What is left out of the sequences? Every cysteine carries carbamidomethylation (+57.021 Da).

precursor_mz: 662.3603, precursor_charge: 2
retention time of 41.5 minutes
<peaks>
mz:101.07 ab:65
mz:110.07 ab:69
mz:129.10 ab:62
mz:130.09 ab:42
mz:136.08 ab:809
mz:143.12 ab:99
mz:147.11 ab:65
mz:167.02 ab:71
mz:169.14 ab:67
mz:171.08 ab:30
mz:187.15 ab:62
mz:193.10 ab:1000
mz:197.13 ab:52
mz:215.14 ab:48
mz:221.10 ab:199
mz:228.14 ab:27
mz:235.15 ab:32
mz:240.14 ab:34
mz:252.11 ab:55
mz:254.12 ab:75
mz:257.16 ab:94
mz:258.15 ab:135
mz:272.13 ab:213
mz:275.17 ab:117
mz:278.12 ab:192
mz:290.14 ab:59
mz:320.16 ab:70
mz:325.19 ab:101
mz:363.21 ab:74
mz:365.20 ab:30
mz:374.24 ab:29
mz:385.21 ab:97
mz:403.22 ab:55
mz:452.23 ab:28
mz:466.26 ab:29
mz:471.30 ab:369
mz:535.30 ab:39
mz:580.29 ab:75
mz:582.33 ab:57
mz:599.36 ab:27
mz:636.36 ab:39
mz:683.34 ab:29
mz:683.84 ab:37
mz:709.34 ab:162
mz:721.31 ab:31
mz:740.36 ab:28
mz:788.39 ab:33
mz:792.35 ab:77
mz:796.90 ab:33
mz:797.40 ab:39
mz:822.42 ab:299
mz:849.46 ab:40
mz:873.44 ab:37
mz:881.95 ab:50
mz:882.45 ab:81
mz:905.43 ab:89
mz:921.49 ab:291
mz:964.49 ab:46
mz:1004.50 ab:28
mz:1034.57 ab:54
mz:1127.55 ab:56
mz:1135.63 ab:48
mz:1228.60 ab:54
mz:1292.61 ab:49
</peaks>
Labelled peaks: 452.23 -> y3 +NYR | 580.29 -> y4 +Q | 709.34 -> y5 +E | 822.42 -> y6 +L | 921.49 -> y7 +V | 1034.57 -> y8 +I | 1135.63 -> y9 +T | 290.14 -> b3 +STT | 403.22 -> b4 +I | 171.08 -> b2-H2O | 272.13 -> b3-H2O | 385.21 -> b4-H2O | 101.07 -> immonium Q | 136.08 -> immonium Y
Matches:
1. STTIVLEQNYR (confident, 99%)
Mods: none | Formula: C57H94N16O20 | Bond coverage: 7 of 10 | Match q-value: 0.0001 | Observed mass: 1322.706 Da | Residues whose order the peaks leave open: S1-T2, N9-R11
Probable co-eluting peptide: GYGIINHTYDSYQPVQK (3+), giving 147.11 -> y1 | 221.10 -> b2 | 275.17 -> y2 | 278.12 -> b3 | 374.24 -> y3 | 471.30 -> y4 | 599.36 -> y5 | 964.49 -> y8 | 1127.55 -> y9 | 1228.60 -> y10

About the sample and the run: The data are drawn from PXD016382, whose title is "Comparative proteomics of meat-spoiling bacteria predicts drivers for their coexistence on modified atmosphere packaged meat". The sample: material: bacterial cells; medium: meat simulation medium; time: exponential growth phase. Protease: trypsin. The instrument was Q Exactive HF-X, and the fragmentation method was HCD.